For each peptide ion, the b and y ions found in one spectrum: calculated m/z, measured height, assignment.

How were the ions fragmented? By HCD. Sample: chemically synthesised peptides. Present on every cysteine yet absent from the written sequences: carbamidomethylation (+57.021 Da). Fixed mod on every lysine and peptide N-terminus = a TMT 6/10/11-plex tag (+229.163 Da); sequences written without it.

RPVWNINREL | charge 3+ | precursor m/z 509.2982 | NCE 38
132.102 29 y1
193.639 20 b1^2+
242.166 7 b2^2+
291.700 9 b3^2+
384.740 16 b4^2+
386.271 17 b1
417.246 10 y3
441.761 100 b5^2+
498.303 61 b6^2+
531.289 86 y4
555.325 73 b7^2+
582.393 8 b3
644.373 58 y5
758.416 84 y6
882.515 13 b5
944.495 39 y7
1140.616 24 y9

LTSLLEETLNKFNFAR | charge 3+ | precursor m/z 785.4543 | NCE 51
175.119 64 y1
246.156 11 y2
343.254 61 b1
393.224 11 y3
444.302 51 b2
507.267 10 y4
531.334 100 b3
644.418 72 b4
654.336 10 y5
757.502 31 b5
886.545 18 b6
1011.594 3 y6
1015.587 8 b7
1116.635 2 b8
1125.637 3 y7
1238.721 1 y8

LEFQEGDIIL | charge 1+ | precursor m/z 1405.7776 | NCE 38
343.254 48 b1
472.297 100 b2
473.297 1 y4
619.365 39 b3
747.424 35 b4
876.466 19 b5
933.488 8 b6
1048.515 84 b7
1161.599 7 b8
1274.683 3 b9

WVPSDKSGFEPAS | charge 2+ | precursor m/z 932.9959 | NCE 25
274.140 10 y3
416.250 20 b1
515.318 47 b2
586.347 3 b6^2+
629.863 5 b7^2+
658.374 3 b8^2+
675.841 3 y11^2+
725.375 3 y12^2+
731.908 11 b9^2+
796.430 100 b10^2+
814.430 23 b5
844.956 5 b11^2+
880.475 24 b12^2+
1051.562 17 y8
1350.674 21 y11
1449.742 3 y12
1591.852 2 b10

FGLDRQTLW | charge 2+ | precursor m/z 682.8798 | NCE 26
205.097 26 y1
318.181 12 y2
377.239 26 b1
409.740 15 b5^2+
434.260 6 b2
473.769 11 b6^2+
524.293 28 b7^2+
547.344 11 b3
580.835 100 b8^2+
662.371 98 b4
703.389 85 y5
931.500 6 y7
988.521 29 y8
1047.578 3 b7
1160.662 7 b8

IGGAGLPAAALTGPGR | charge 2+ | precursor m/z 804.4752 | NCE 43
175.119 37 y1
232.140 3 y2
329.193 19 y3
343.254 35 b1
386.215 24 y4
400.276 21 b2
457.297 30 b3
487.262 13 y5
528.334 38 b4
585.356 100 b5
600.346 8 y6
698.440 91 b6
742.421 5 y8
813.458 3 y9
866.530 19 b8
910.510 22 y10
937.567 10 b9
1008.604 5 b10
1023.595 2 y11
1080.616 5 y12
1151.653 3 y13
1208.675 3 y14
1265.696 15 y15

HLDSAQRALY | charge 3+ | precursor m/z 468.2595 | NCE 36
182.081 17 y1
184.118 15 b1^2+
240.660 3 b2^2+
295.165 3 y2
298.174 41 b3^2+
341.690 10 b4^2+
367.229 100 b1
480.313 10 b2
519.288 32 b7^2+
522.303 8 y4
554.807 10 b8^2+
595.340 20 b3
611.349 4 b9^2+
650.362 23 y5
682.372 6 b4
721.399 19 y6
753.409 6 b5
808.431 35 y7
881.468 5 b6
923.458 22 y8
1036.542 5 y9

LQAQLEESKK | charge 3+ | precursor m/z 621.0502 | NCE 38
343.254 100 b1
376.276 75 y1
410.786 50 y3^2+
471.313 75 b2
475.308 50 y4^2+
539.829 25 y5^2+
542.350 50 b3
596.371 25 y6^2+
670.409 50 b4
695.919 50 y8^2+
759.948 50 y9^2+

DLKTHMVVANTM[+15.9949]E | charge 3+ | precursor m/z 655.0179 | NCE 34
148.060 9 y1
295.096 23 y2
345.197 13 b1
396.144 8 y3
408.273 3 b3^2+
458.281 3 b2
458.797 11 b4^2+
527.326 100 b5^2+
592.847 93 b6^2+
642.381 88 b7^2+
691.915 46 b8^2+
727.434 25 b9^2+
784.455 21 b10^2+
815.539 2 b3
834.979 2 b11^2+
916.587 1 b4

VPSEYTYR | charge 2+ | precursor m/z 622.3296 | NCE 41
175.119 78 y1
329.239 100 b1
338.182 14 y2
426.291 2 b2
439.230 9 y3
513.323 10 b3
602.293 33 y4
642.366 51 b4
731.336 5 y5
805.429 16 b5
818.368 11 y6
906.477 6 b6
915.421 77 y7